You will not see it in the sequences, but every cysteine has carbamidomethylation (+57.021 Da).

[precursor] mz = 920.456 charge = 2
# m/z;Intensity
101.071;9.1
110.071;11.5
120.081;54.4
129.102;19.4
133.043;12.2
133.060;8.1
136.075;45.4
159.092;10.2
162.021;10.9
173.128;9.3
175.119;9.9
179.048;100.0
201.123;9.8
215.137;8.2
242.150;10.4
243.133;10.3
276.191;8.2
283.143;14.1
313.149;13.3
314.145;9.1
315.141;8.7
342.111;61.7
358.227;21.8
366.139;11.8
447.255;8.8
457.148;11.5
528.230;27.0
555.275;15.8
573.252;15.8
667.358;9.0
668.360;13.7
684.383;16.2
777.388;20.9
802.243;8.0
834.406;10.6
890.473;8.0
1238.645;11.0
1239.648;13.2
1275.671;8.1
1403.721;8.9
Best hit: KLQWQPSQLELFYC (0.85)
Mods: only the fixed ones | Formula: C86H126N20O23S | Theoretical neutral mass: 1838.9025 Da | Intensity explained: 60% | Bonds covered: 4 of 13 | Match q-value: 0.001 | Protein match: NACHT, LRR and PYD domains-containing protein 3 (Nlrp3, Q8R4B8) | Location: 618-631 | Precursor neutral mass: 1838.897 Da | Specificity: one end was not made by the enzyme | Order taken from the database: K1-Q5, P6-E10, L11-F12
Peak labels: 101.071 [immonium Q], 120.081 [immonium F], 133.043 [immonium C(cam)], 136.075 [immonium Y], 159.092 [immonium W], 179.048 [y1], 215.137 [int(LE-CO)], 242.150 [int(LQ)], 243.133 [int(LE)], 313.149 [int(QPS)], 342.111 [y2], 555.275 [int(PSQLE)], 667.358 [b5-NH3], 668.360 [int(PSQLEL)], 684.383 [b5], 1238.645 [b10], 1239.648 [b10+i]

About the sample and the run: Sample species: Mus musculus. Digestion of the proteins employed trypsin. How were the spectra acquired? On Q Exactive HF, using HCD.